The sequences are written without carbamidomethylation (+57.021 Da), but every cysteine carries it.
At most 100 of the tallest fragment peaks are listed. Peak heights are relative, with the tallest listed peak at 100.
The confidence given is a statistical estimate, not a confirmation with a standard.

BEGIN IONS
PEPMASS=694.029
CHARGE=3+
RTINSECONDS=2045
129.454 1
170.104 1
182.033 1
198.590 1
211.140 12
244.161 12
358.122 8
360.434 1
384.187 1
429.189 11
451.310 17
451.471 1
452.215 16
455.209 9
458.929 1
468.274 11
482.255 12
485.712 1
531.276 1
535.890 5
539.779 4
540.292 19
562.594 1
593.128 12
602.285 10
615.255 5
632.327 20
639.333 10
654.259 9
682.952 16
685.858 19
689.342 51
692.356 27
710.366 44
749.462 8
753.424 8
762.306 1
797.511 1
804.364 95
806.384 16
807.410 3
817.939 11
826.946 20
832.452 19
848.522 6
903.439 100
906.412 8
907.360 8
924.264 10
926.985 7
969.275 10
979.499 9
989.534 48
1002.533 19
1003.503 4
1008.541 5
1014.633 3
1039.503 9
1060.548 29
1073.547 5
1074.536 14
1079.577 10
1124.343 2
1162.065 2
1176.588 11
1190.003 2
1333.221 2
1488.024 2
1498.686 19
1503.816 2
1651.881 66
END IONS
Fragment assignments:
244.161	y2
531.276	y5
632.327	y6
689.342	y7
804.364	y8
903.439	y9
452.215	y9^2
1073.547	y11
685.858	y14^2
1651.881	y17
429.189	b4
639.333	b6
710.366	b7
807.410	b8
817.939	y17-17^2
692.356	b7-18
989.534	b10-18
1060.548	b11-18
Leading candidate: VEEAPLAPVTAVVDGTSEAPK [very high, 99%]
Mods: none; Calculated monoisotopic mass: 2079.0736 Da; Share of listed intensity explained: 59%; Cleavages seen: 11 of 20; Source protein: PH domain-containing protein (PDIGIT_LOCUS1095, A0A9W4U303); Position in protein: 445-465; Protein's organism: Periconia digitata; Neutral mass: 2079.065 Da; Order taken from the database: V1-A4, P5-L6, V9-T10, A11-V12, S17-A19, P20-K21

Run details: Origin (species): Periconia digitata. Experimental condition: strain: Y3 (CNCM I-4278); material: mycelium. For digestion, trypsin was used. Instrument used: timsTOF Pro.